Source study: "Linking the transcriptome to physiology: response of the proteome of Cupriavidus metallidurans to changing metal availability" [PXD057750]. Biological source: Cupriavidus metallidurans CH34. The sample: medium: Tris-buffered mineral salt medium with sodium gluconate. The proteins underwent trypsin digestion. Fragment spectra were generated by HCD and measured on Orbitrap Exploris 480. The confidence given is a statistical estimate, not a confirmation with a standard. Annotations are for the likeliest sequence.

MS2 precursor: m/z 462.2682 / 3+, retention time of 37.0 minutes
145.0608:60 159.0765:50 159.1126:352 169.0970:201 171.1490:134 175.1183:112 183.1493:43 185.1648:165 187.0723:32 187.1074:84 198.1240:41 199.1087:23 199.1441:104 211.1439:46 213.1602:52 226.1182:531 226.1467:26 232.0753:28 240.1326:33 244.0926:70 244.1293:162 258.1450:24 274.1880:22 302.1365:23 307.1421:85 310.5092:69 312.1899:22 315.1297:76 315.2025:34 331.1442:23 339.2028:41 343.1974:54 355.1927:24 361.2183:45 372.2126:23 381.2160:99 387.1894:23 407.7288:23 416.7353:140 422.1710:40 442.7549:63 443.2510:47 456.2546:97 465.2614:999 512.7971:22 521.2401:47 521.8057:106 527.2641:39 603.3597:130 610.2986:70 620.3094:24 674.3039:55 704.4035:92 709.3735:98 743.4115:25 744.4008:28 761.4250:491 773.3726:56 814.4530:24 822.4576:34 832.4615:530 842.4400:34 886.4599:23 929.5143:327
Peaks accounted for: 175.1183 [y1] | 274.1880 [y2] | 361.2183 [y3] | 603.3597 [y5] | 704.4035 [y6] | 761.4250 [y7] | 381.2160 [y7^2] | 832.4615 [y8] | 416.7353 [y8^2] | 929.5143 [y9] | 465.2614 [y9^2] | 521.8057 [y10^2] | 145.0608 [b2] | 244.1293 [b3] | 343.1974 [b4] | 512.7971 [b11^2] | 743.4115 [y7-18] | 744.4008 [y7-17] | 372.2126 [y7-18^2] | 814.4530 [y8-18] | 407.7288 [y8-18^2] | 456.2546 [y9-18^2] | 226.1182 [b3-18] | 315.2025 [a4] | 159.0765 [internal GT] | 159.1126 [internal SV-28] | 169.0970 [internal PA] | 171.1490 [internal VV-28] | 183.1493 [internal LP-28] | 185.1648 [internal VL-28] | 187.1074 [internal SV] | 199.1441 [internal VV] | 211.1439 [internal LP] | 213.1602 [internal VL] | 339.2028 [internal LPAG]
First choice: GSVVLPAGTGK[Carbamidomethyl]SVR, more likely than not
Neutral mass: 1383.783 Da